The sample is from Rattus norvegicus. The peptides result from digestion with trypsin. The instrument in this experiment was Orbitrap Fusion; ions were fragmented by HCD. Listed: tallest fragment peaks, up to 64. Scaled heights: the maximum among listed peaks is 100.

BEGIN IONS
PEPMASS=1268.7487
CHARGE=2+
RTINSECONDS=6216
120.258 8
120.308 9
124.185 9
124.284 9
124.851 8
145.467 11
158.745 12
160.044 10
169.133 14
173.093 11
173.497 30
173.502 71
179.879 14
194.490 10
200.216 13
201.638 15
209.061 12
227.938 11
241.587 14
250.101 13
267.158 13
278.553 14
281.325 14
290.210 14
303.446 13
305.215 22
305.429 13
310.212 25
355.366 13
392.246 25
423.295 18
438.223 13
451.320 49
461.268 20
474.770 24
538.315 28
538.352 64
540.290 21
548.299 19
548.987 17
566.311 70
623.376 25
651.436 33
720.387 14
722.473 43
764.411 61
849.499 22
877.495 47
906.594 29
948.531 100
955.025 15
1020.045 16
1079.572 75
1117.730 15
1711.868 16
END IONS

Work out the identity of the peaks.
451.320 -> y1; 538.352 -> y2; 651.436 -> y3; 722.473 -> y4; 906.594 -> y6; 392.246 -> b1; 566.311 -> b3; 764.411 -> b5; 877.495 -> b6; 948.531 -> b7; 1079.572 -> b8; 461.268 -> b2-H2O; 548.299 -> b3-H2O; 538.315 -> a3; 849.499 -> a6; 310.212 -> internal-PVL; 423.295 -> internal-PVLL; 623.376 -> internal-PVLLEA; 305.215 -> tag ion

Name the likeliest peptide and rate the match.
1. [TMTpro]-SSSPTIAMPVLLEALALSK[TMTpro], probability 0.99

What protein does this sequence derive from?
Anaphase-promoting complex subunit 5 (Anapc5, A1L1K3), residues 566 to 584.

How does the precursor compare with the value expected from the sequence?
Taking 1268.7494 as the calculated m/z, the error equals -0.6 ppm.